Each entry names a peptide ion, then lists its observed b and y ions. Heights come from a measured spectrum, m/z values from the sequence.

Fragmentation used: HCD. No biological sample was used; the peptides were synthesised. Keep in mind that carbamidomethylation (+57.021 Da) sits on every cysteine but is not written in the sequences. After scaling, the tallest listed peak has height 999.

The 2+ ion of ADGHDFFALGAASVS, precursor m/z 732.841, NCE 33
106.050 39 y1
187.071 122 b2
205.118 340 y2
244.093 24 b3
292.150 80 y3
363.187 50 y4
381.152 100 b4
395.661 25 b7^2
431.180 102 b8^2
487.722 148 b9^2
496.179 220 b5
516.233 699 b10^2
551.751 207 b11^2
630.786 53 b13^2
643.247 311 b6
790.315 558 b7
861.353 999 b8
974.437 675 b9
1031.458 753 b10
1102.495 394 b11
1173.532 108 b12
1260.564 85 b13

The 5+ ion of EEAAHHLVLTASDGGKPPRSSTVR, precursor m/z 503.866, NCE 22
175.119 27 y1
259.092 172 b2
300.507 28 y8^3
330.130 26 b3
338.146 21 b6^2
381.219 999 y11^3
394.688 83 b7^2
419.562 62 y12^3
444.222 176 b8^2
448.572 109 y13^3
450.257 623 y8^2
472.251 155 y14^3
477.900 36 b14^3
505.934 510 y15^3
538.226 36 b5
543.629 935 y16^3
551.288 37 b10^2
571.325 89 y11^2
576.651 360 y17^3
614.346 77 y18^3
628.839 91 y12^2
672.355 103 y13^2
687.836 103 b13^2
707.873 72 y14^2
758.397 43 y15^2

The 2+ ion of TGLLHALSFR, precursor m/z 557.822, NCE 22
159.076 27 b2
175.119 85 y1
272.160 662 b3
322.187 57 y2
365.703 423 y6^2
385.245 211 b4
409.219 206 y3
422.245 596 y7^2
478.787 228 y8^2
507.298 103 y9^2
522.303 690 y4
593.341 904 y5
706.425 174 b7
730.399 999 y6
793.457 32 b8
843.484 187 y7

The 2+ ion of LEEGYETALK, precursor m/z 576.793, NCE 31
147.113 242 y1
243.134 641 b2
260.197 167 y2
331.234 115 y3
432.282 187 y4
520.251 85 y9^2
561.324 182 y5
724.388 65 y6
781.409 553 y7
910.452 999 y8
1039.494 306 y9